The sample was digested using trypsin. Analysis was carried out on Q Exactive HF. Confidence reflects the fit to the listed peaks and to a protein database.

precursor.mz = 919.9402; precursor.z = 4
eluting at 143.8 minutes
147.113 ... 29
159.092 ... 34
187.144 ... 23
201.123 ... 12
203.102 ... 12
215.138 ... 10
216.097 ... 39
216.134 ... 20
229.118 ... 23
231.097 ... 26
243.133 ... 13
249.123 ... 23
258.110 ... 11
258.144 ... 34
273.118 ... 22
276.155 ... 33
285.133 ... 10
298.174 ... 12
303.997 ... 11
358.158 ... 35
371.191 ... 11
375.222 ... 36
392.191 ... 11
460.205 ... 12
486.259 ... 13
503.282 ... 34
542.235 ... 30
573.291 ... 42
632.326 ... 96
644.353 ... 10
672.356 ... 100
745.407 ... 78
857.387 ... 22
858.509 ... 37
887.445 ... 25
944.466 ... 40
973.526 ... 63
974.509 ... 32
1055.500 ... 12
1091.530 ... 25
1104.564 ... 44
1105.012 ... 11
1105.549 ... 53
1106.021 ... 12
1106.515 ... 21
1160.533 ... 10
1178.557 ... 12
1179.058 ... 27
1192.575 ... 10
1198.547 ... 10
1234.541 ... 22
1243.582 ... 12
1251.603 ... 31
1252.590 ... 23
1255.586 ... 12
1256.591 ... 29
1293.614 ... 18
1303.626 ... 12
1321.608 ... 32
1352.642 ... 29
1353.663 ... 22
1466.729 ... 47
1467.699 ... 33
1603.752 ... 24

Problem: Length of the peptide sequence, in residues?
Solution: Residues: 31.

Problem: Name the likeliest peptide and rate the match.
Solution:
1. SKEDLVSQGFTEFTIEDFHNTFMDLIEQVEK	99%

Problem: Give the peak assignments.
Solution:
147.11,y1
187.14,TI-CO internal
201.12,DL-CO internal
203.10,TE-CO internal
215.14,TI internal
216.10,SQ internal
216.13,b2
229.12,DL internal
231.10,TE internal
243.13,IE internal
249.12,FT internal
258.11,EQ internal
258.14,y2-H2O
273.12,SQG internal
276.16,y2
285.13,FH internal
358.16,EDL internal
371.19,b7-H2O++
375.22,y3
460.21,b4
486.26,y4-NH3
503.28,y4
573.29,b5
632.33,y5
672.36,b6
745.41,y6
858.51,y7
887.45,b8
944.47,b9
973.53,y8
1091.53,b10
1104.56,y9
1105.01,y18++
1106.02,b19++
1106.52,b19++ iso1
1178.56,y19++
1179.06,y19++ iso1
1192.58,b11
1293.61,y21++
1303.63,b12-H2O
1321.61,b12
1352.64,b23++
1466.73,y12
1603.75,y13